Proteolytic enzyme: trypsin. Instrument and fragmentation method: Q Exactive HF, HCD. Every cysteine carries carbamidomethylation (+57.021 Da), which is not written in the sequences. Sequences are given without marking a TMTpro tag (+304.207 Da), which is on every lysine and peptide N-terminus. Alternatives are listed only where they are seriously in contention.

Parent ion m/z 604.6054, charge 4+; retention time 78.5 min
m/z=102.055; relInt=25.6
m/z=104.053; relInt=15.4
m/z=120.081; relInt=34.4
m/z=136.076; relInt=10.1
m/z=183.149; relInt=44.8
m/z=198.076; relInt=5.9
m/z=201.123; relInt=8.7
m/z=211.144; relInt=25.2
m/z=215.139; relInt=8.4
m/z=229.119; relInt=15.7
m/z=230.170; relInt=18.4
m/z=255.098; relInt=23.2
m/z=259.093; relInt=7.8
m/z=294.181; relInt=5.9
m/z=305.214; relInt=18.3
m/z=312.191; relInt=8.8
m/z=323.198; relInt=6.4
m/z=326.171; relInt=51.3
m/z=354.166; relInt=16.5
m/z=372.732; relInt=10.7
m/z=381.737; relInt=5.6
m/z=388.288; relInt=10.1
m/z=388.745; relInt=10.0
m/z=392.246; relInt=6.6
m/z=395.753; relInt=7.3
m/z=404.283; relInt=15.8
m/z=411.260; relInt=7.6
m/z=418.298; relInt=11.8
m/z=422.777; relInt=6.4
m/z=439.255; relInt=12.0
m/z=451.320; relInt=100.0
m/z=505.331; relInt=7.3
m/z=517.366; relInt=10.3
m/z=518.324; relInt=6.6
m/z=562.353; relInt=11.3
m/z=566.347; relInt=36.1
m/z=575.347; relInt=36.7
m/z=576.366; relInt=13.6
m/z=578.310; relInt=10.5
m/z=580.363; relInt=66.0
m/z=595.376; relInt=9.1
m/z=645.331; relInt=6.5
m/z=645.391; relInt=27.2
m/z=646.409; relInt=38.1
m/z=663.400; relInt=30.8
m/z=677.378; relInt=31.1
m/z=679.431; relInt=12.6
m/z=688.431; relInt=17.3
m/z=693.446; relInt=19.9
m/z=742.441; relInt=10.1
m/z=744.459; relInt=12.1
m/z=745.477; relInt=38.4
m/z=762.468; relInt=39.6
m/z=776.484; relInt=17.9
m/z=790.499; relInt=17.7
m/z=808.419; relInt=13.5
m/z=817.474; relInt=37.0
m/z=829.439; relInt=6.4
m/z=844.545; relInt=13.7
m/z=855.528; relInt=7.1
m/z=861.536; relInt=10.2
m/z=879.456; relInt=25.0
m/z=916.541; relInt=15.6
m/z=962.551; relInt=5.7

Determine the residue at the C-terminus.
K = lysine.

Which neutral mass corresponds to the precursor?
By the relation M = (m/z − 1.00728) × 4, M is 2414.392 Da.

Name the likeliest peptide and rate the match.
VNGIEVPLDLVGEPLDK
Reliability: secure, 99%

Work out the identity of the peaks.
451.320 y1
326.171 EVP internal
817.474 b5
575.347 b3
566.347 y2
102.055 Imm-E
305.214 intact tag
776.484 y4
688.431 b4
404.283 b1
916.541 b6
679.431 y3
439.255 IEVP internal
388.745 y4++
518.324 b2
962.551 y6
Another precursor seems to contribute: SLASVVEELEK (3+, m/z 604.69): b2 505.331, b3 576.366, y2 580.363, b4 663.400, y3 693.446, b5 762.468, b6 861.536